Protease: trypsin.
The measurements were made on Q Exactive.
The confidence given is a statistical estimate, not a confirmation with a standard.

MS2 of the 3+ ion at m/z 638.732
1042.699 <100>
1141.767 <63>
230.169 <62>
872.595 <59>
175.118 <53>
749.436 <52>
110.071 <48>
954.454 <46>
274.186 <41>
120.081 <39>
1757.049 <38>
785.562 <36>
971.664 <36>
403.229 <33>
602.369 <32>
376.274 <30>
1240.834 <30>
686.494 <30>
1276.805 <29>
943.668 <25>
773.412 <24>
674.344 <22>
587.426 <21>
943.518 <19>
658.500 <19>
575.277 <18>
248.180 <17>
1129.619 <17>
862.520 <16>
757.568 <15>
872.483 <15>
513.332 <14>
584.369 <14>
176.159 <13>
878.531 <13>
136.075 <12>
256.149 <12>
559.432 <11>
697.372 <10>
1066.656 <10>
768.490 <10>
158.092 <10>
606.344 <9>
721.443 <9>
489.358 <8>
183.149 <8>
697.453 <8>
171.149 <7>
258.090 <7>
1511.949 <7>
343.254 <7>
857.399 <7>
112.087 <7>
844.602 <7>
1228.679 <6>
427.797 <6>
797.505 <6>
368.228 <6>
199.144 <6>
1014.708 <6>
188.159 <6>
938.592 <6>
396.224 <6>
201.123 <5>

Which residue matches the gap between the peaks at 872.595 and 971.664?
A difference of 99.069 is observed; it matches valine (V), residue mass 99.068.

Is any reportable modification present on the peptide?
Yes, it has a TMT 6/10/11-plex tag on the N-terminus and a TMT 6/10/11-plex tag on K1.

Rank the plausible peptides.
  (+229.16)-K(+229.16)VVSVAVVVGDEVR [99%]

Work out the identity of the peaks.
112.087	immonium R-NH3
158.092	y1-NH3
171.149	int. VV-CO
175.118	y1
199.144	int. VV
230.169	intact tag
274.186	y2
403.229	y3
427.797	b4-H2O^2+
559.432	a1
575.277	y5
587.426	b1
658.500	a2
674.344	y6
686.494	b2
757.568	a3
773.412	y7
785.562	b3
844.602	a4
872.483	y8
872.595	b4
943.518	y9
943.668	a5
971.664	b5
1014.708	a6
1042.699	b6
1129.619	y11
1141.767	b7
1228.679	y12
1240.834	b8
1511.949	b11

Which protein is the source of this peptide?
Propionyl-CoA carboxylase alpha chain, mitochondrial (NEMVEDRAFT_v1g171935, A7SLP5), residues 646 to 659.